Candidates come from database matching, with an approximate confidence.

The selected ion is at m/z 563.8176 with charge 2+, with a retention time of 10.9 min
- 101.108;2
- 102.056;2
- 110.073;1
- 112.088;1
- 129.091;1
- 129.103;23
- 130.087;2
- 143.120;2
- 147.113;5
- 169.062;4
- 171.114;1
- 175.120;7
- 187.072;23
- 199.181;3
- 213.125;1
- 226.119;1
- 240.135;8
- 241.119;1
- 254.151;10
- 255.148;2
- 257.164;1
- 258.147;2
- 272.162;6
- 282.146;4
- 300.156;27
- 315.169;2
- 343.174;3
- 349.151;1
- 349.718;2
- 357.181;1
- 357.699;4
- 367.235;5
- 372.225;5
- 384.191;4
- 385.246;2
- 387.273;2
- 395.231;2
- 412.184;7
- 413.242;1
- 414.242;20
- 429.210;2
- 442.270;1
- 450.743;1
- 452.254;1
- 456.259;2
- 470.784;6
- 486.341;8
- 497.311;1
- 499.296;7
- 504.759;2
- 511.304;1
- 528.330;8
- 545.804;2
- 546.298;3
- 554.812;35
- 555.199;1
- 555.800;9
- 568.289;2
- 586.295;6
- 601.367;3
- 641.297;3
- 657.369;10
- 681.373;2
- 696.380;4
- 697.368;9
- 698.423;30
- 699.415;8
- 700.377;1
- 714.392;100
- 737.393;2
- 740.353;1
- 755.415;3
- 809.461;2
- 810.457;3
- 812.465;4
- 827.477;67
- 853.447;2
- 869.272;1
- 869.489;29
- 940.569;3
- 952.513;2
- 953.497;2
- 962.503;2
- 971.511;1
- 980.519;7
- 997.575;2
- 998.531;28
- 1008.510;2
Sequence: KEGNPDVIVR - 99%
Calculated monoisotopic mass: 1125.6142 Da
Cleavages seen: 9 of 9
From protein: Translation initiation factor IF-2 (infB, Q72ER1)
Location: 62-71
Precursor neutral mass: 1125.621 Da
Order taken from the database: none
Interpreted peaks:
175.120 → y1+
387.273 → y3+
486.341 → y4+
601.367 → y5+
698.423 → y6+
349.718 → y6++
812.465 → y7+
869.489 → y8+
998.531 → y9+
258.147 → b2+
315.169 → b3+
429.210 → b4+
641.297 → b6+
740.353 → b7+
853.447 → b8+
952.513 → b9+
257.164 → y2-NH3+
980.519 → y9-H2O+
240.135 → b2-H2O+
241.119 → b2-NH3+
412.184 → b4-NH3+
101.108 → a1+
554.812 → precursor-H2O++
102.056 → imm(E)
112.088 → imm(R-NH3)
Likely co-fragmented peptide: EGIIGERPQK (2+, m/z 563.81): y1+ 147.113, b2+ 187.072, b3+ 300.156, y3+ 372.225, b4+ 413.242, y4+ 528.330, y5+ 657.369, y6+ 714.392, y7+ 827.477

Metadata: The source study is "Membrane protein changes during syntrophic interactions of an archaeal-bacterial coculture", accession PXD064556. The study's record names Nitratidesulfovibrio vulgaris str. Hildenborough and Methanococcus maripaludis S2. Conditions of this sample: material: whole cells; medium: CCMA medium, anaerobic, 37 °C; time: stationary phase. The proteins underwent trypsin digestion. MS instrument: Orbitrap Exploris 480 | fragmentation: HCD.